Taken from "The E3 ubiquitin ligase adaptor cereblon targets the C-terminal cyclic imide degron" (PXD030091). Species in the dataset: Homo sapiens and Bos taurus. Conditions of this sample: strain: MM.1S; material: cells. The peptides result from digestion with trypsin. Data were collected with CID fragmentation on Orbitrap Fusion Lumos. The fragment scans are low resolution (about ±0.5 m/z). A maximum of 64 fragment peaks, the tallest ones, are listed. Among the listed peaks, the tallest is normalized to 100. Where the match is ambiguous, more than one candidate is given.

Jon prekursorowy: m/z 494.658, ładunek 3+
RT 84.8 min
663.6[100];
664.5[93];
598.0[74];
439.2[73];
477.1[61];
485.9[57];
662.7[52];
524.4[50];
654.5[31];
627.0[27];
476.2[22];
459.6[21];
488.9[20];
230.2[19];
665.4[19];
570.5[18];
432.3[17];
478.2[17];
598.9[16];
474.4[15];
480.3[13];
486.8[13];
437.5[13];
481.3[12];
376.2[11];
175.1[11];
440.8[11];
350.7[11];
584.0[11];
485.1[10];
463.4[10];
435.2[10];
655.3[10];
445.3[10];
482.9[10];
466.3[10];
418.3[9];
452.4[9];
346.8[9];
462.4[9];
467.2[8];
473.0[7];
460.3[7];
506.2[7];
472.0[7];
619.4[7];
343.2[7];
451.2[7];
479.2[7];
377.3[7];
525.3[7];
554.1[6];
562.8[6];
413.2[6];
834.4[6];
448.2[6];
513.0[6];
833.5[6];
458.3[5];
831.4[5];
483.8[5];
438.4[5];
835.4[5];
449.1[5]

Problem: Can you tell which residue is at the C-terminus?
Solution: R (arginine).

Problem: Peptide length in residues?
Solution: It has 8 residues.

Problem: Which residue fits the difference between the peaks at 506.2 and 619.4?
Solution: The gap is 113.2, which matches leucine or isoleucine (L/I), residue mass 113.1.

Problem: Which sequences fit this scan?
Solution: [TMT6plex]-LK[TMT6plex]YLAFLR
Confidence: almost certain

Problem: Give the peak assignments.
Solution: 175.1 = y1, 435.2 = y3, 506.2 = y4, 619.4 = y5, 570.5 = y7^2, 343.2 = b1, 350.7 = b2^2, 432.3 = b3^2, 524.4 = b5^2, 598.0 = b6^2, 654.5 = b7^2, 418.3 = y3-17